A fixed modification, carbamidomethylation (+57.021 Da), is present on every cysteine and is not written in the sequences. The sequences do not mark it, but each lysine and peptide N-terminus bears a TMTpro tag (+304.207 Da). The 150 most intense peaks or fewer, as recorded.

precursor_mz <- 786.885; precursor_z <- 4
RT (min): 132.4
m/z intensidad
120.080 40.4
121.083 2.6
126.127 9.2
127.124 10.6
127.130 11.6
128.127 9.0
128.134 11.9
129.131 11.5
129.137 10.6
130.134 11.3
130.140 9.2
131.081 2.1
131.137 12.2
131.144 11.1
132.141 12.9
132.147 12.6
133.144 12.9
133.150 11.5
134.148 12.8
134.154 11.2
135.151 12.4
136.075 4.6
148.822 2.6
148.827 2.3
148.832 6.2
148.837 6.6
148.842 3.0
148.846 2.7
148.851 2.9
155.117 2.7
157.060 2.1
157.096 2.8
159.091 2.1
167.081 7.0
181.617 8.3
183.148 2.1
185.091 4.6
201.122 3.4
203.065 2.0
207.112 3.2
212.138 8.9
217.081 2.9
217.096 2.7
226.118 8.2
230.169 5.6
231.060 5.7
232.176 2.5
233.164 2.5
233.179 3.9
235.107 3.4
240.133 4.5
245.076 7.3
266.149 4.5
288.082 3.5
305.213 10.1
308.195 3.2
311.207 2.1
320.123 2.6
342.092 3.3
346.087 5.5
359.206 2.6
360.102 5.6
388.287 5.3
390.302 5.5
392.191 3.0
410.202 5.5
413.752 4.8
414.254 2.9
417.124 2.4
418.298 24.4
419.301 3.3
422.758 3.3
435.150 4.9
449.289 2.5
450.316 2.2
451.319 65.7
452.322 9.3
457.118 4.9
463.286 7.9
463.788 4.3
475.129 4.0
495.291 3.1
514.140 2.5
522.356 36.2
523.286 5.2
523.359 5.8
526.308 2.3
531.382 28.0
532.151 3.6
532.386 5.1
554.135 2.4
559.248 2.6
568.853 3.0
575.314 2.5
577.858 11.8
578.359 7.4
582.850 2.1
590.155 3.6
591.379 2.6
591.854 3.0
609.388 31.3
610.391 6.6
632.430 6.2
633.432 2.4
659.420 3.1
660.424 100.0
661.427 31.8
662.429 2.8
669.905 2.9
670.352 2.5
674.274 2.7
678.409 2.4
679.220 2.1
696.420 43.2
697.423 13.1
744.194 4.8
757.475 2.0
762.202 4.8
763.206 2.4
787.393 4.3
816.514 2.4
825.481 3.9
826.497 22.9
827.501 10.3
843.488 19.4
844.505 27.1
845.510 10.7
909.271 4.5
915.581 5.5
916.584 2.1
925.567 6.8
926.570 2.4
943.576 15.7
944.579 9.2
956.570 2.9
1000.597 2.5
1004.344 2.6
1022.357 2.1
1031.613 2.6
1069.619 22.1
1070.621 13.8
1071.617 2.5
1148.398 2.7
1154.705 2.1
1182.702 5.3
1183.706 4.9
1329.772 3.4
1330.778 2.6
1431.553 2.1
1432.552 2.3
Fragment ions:
660.42,b3
451.32,y1
696.42,y4
120.08,Imm-F
522.36,y2
661.43,b3 iso1
609.39,y3
531.38,b2
844.51,b5
418.30,b1
826.50,b5-H2O
1069.62,b8-H3PO4
843.49,y5
943.58,b6
1070.62,b8-H3PO4 iso1
697.42,y4 iso1
132.14,reporter
133.14,reporter
134.15,reporter
132.15,reporter
135.15,reporter
131.14,reporter
128.13,reporter
127.13,reporter
133.15,reporter
129.13,reporter
130.13,reporter
134.15,reporter
131.14,reporter
845.51,b5 iso1
129.14,reporter
127.12,reporter
827.50,b5-H2O iso1
305.21,intact tag
452.32,y1 iso1
130.14,reporter
944.58,b6 iso1
126.13,reporter
128.13,reporter
245.08,internal DE
167.08,internal PS-H2O
925.57,b6-H2O
610.39,y3 iso1
632.43,a3
523.36,y2 iso1
231.06,internal DD
360.10,internal DDE
346.09,internal DDD
390.30,a1
915.58,a6
1182.70,b9-H3PO4
532.39,b2 iso1
435.15,internal FGDD
1183.71,b9-H3PO4 iso1
185.09,internal PS
475.13,internal DDED
825.48,y5-H2O
288.08,internal GDD
235.11,internal FS
1329.77,b10-H3PO4
419.30,b1 iso1
342.09,internal DDE-H2O
207.11,internal FS-CO
217.08,internal DE-CO
956.57,y6
662.43,b3 iso2
157.10,internal VG
217.10,internal FS-H2O
591.38,y3-H2O
121.08,Imm-F iso1
1330.78,b10-H3PO4 iso1
320.12,internal FGD
1000.60,b7
1071.62,b8-H3PO4 iso2
633.43,a3 iso1
417.12,internal GDDE
816.51,a5
678.41,y4-H2O
926.57,b6-H2O iso1
916.58,a6 iso1
757.48,b4
203.07,internal DD-CO
Proposed sequence: LLEPSVGS(ph)LFGDDEDDDLFSSAK
ID confidence: 99%
Formula: C123[13C]14H213N26[15N]4O51P | Cleavages seen: 13 of 22 | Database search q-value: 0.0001 | Measured neutral mass: 3143.511 Da | Stretches of unproven order: S8-D17

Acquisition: The specimen is from Homo sapiens. Urea lysis, reduction/alkylation, LysC/trypsin digestion, TMT16 labelling, pooling, Fe-NTA phosphopeptide enrichment, StageTip desalting; hrMS2 on Orbitrap Eclipse (flow-through fractionated by basic reverse phase for RTS-SPS-MS3). Sample details: strain: RPE1; material: cells; tmt mix: wild type and Cdh1 mutant, barasertib and untreated. Digestion was done with trypsin. Instrument: Orbitrap Eclipse, HCD.